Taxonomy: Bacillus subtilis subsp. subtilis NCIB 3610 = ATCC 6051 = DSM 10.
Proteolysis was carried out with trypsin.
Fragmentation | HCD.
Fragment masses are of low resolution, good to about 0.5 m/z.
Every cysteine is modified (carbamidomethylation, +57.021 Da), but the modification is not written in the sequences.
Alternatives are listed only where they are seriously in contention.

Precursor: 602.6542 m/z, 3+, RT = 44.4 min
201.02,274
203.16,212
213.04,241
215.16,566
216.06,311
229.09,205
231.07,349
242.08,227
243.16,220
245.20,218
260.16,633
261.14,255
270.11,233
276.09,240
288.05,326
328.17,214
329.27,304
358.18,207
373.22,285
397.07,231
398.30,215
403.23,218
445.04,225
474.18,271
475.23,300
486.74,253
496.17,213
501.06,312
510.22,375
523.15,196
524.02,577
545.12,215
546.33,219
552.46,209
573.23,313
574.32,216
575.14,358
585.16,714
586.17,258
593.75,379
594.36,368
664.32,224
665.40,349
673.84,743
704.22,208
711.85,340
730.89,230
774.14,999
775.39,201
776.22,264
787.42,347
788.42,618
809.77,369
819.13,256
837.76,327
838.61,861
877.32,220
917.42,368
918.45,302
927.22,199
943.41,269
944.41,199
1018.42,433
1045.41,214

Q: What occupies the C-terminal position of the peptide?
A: That is lysine (K).

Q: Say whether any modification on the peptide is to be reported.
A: The answer is no.

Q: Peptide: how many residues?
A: 17 residues.

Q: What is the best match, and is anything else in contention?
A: MGASLSNTTGLLDRLEK
Chance of being right: 99%

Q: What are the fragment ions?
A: 242.08 [b3-H2O], 260.16 [b3], 276.09 [y2], 523.15 [y9^2], 545.12 [y4], 573.23 [y10^2], 673.84 [y12^2], 730.89 [y13^2], 774.14 [y14^2], 809.77 [y15^2], 837.76 [y16^2], 943.41 [y8], 944.41 [y8 13C]

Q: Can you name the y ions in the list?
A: y2, y4, y8, y9, y10, y12, y13, y14, y15 and y16.

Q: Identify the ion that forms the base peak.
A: The ion at m/z 774.14 is y14^2, corresponding to the last 14 residues (SLSNTTGLLDRLEK), charge 2+.

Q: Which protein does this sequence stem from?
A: Uncharacterized HTH-type transcriptional regulator YfiV (yfiV, O31564), residues 73 to 89.